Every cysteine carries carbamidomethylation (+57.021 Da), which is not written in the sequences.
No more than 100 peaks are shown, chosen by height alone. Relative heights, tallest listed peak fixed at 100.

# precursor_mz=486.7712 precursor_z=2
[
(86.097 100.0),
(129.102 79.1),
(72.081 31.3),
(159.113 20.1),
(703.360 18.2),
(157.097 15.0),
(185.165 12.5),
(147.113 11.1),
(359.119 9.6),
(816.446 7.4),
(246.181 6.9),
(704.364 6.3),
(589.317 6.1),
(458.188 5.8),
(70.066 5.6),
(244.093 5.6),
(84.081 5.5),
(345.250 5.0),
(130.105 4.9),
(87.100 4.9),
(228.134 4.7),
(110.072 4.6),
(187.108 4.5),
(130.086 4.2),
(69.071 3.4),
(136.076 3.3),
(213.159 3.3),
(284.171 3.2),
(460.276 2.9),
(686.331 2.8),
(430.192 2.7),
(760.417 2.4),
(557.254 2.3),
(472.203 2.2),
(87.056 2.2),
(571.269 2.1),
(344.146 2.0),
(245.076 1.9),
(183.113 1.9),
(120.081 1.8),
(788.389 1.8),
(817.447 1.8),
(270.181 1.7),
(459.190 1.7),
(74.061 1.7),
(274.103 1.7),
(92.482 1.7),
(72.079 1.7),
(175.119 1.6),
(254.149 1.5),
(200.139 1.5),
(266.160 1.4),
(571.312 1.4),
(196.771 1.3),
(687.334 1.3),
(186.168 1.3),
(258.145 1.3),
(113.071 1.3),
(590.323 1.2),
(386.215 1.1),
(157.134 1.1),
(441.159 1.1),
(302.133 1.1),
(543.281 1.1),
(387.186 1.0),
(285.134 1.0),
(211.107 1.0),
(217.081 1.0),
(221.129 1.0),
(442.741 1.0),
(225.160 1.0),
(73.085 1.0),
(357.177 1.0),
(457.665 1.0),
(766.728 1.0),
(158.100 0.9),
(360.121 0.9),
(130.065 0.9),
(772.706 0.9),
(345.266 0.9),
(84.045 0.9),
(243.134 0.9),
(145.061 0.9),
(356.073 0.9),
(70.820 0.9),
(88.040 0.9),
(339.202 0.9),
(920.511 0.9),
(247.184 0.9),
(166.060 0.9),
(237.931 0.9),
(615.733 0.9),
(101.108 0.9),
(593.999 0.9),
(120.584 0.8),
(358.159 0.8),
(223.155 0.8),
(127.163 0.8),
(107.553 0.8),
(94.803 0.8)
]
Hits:
1. GVINEDVVK, probability 99%
Monoisotopic mass: 971.5288 Da
Precursor mass error: -0.9 ppm
Share of listed intensity explained: 78%
Bonds covered: 7 of 8
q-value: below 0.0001
Interpreted peaks: 86.097 [imm. L/I]; 129.102 [a2]; 72.081 [imm. V]; 703.360 [y6]; 157.097 [b2]; 185.165 [VI-CO internal]; 147.113 [y1]; 359.119 [NED internal]; 816.446 [y7]; 246.181 [y2]; 704.364 [y6 isotope]; 589.317 [y5]; 458.188 [NEDV internal]; 244.093 [NE internal]; 84.081 [imm. K-NH3]; 345.250 [y3]; 130.105 [a2 isotope]; 87.100 [imm. L/I isotope]; 228.134 [IN internal]; 130.086 [y1-NH3]; 213.159 [VI internal]; 460.276 [y4]; 686.331 [y6-NH3]; 472.203 [INED internal]; 87.056 [imm. N]; 344.146 [EDV internal]; 245.076 [ED internal]; 817.447 [y7 isotope]; 270.181 [b3]; 459.190 [NEDV internal isotope]; 200.139 [IN-CO internal]; 571.312 [y5-H2O]; 687.334 [y6-NH3 isotope]; 186.168 [VI-CO internal isotope]; 590.323 [y5 isotope]; 217.081 [ED-CO internal]; 73.085 [imm. V isotope]; 357.177 [INE internal]; 158.100 [b2 isotope]; 360.121 [NED internal isotope]; 84.045 [imm. E-H2O]; 88.040 [imm. D]; 247.184 [y2 isotope]; 101.108 [imm. K]

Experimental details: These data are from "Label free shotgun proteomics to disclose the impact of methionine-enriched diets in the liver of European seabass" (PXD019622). Taxon: Dicentrarchus labrax. Experimental condition: material: liver; time: 85 days of feeding. The digestion used trypsin. Instrument: Q Exactive.